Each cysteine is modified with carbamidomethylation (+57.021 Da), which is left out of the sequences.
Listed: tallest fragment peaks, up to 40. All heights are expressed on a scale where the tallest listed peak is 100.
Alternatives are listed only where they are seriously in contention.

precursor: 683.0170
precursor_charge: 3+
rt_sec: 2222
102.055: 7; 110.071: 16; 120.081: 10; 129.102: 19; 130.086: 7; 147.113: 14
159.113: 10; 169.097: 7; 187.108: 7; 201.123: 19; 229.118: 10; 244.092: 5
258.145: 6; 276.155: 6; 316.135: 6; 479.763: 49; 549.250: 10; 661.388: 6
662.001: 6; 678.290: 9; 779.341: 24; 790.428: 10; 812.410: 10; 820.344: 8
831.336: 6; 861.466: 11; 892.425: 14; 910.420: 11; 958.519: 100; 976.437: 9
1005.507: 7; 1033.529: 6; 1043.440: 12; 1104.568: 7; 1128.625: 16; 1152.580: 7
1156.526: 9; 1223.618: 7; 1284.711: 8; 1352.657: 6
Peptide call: VSGENEFGVGIPAETKEGVK
Match probability: 99%
Mods: none
Calculated monoisotopic mass: 2046.0269 Da
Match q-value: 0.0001
Source protein: Titin (TTN, Q8WZ42)
Protein positions: 27278-27297
Taxon: Homo sapiens
Annotated peaks:
147.11,y1
661.39,y6
790.43,y7
861.47,y8
958.52,y9
479.76,y9^2
1128.63,y11
1284.71,y13
187.11,b2
820.34,b8
976.44,b10
129.10,y1-18
130.09,y1-17
169.10,b2-18
892.43,b18-18^2
159.11,a2
244.09,internal-EN
258.15,internal-KE
102.06,Imm-E
120.08,Imm-F
Probably co-isolated: VEGTDGHEAFLLTEGSEEK (3+, m/z 683.32): b2 229.12, y2 276.16, y5 549.25, y6 678.29, y7 779.34, y9 1005.51, b10 1043.44, y10 1152.58, b11 1156.53, y11 1223.62, y12 1352.66

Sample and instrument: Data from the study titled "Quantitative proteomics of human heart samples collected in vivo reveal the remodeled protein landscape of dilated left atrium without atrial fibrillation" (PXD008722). Sample source (organism): Homo sapiens. Cleaved with trypsin. These are HCD spectra acquired on Q Exactive.